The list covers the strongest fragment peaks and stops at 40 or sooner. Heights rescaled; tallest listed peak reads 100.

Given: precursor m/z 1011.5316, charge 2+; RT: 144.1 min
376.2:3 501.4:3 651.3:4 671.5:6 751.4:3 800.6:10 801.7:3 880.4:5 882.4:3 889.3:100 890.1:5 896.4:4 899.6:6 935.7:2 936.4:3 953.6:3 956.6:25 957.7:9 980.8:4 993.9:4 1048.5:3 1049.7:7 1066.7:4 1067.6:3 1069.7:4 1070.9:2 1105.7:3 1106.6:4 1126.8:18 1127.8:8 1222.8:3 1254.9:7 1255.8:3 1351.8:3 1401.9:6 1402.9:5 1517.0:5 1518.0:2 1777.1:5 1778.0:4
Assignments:
501.4  y4
671.5  y6 +GL
800.6  y7 +E
899.6  y8 +V
956.6  y9 +G
1069.7  y10 +L
1126.8  y11 +G
1254.9  y12 +Q
1401.9  y13 +F
1517.0  y14 +D
1777.1  y16 +PY
889.3  y16^2+
896.4  b7
953.6  b8 +G
1066.7  b9 +L
1222.8  b11 +GV
1351.8  b12 +E
936.4  b8-NH3
1048.5  b9-H2O
1106.6  b10-NH3
801.7  y7 isotope
957.7  y9 isotope
1067.6  b9 isotope
1070.9  y10 isotope
1127.8  y11 isotope
1255.8  y12 isotope
1402.9  y13 isotope
1518.0  y14 isotope
1778.0  y16 isotope
Putative peptide: (cam)-TSPYDFQGLGVEGLQILK
Estimated probability: 65%
Not ruled out: another sequence or form (prob. 35%)
Observed mass: 2021.049 Da

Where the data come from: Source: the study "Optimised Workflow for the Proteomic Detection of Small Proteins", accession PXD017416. The sample was prepared from Bacillus subtilis subsp. subtilis str. 168. Cells sonicated; optional small-protein enrichment on 8.5 nm pore styrene-divinylbenzene resin; TCEP/iodoacetamide; digestion with trypsin, Lys-C or Arg-C (RapiGest in main experiment); C18 tips; nanoLC C18 20 cm; top20 CID on Orbitrap Elite or top10 HCD on Q Exactive. Recorded for this sample: strain: 168 trp+; material: cells; extract: trypsin digest; method: LTQ Orbitrap Elite, CID. The digest was prepared with trypsin. Fragmentation type: CID. Low-resolution MS/MS; allow 0.5 m/z on fragment masses.